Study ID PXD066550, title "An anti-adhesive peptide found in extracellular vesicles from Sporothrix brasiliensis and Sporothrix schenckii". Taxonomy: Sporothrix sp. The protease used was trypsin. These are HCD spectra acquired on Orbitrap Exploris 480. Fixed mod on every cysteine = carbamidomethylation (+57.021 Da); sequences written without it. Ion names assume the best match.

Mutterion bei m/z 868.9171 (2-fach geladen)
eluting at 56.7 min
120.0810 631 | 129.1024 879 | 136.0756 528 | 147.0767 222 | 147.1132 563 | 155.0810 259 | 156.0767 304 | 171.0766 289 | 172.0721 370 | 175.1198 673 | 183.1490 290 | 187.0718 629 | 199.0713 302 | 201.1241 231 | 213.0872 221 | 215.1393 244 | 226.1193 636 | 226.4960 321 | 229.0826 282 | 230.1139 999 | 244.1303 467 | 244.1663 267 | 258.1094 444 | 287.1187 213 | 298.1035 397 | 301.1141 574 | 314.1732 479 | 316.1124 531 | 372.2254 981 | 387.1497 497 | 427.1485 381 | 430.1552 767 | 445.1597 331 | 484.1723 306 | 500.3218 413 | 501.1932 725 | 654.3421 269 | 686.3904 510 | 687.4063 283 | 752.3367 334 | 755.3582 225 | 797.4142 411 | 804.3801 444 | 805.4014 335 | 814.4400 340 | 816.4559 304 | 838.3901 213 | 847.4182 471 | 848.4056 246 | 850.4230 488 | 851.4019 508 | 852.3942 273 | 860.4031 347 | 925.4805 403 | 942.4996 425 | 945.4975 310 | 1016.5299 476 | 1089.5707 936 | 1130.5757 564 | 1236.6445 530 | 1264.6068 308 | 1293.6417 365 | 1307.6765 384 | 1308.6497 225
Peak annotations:
- Imm-F, 120.08
- y1-H2O+, 129.10
- y1+, 147.11
- b2+, 172.07
- internal-GEE-H2O, 298.10
- b3+, 301.11
- internal-GEE, 316.11
- y3+, 372.23
- internal-GEEA, 387.15
- b4+, 430.16
- y4+, 500.32
- b5+, 501.19
- y11++, 654.34
- y6+, 686.39
- y7-NH3+, 797.41
- y7+, 814.44
- p-NH3++, 860.40
- y8-NH3+, 925.48
- y8+, 942.50
- y9+, 1089.57
- y10+, 1236.64
- y11+, 1307.68
Putative peptide: (+43.01)-AGEEAFFQQGEKPQK
Probability correct: 0.85
Could also be: something unlisted, 0.15
Mods: carbamylation on the N-terminus; Elemental formula: C76H113N21O26; Precursor mass error: +1.8 ppm; Bond coverage: 11 of 14; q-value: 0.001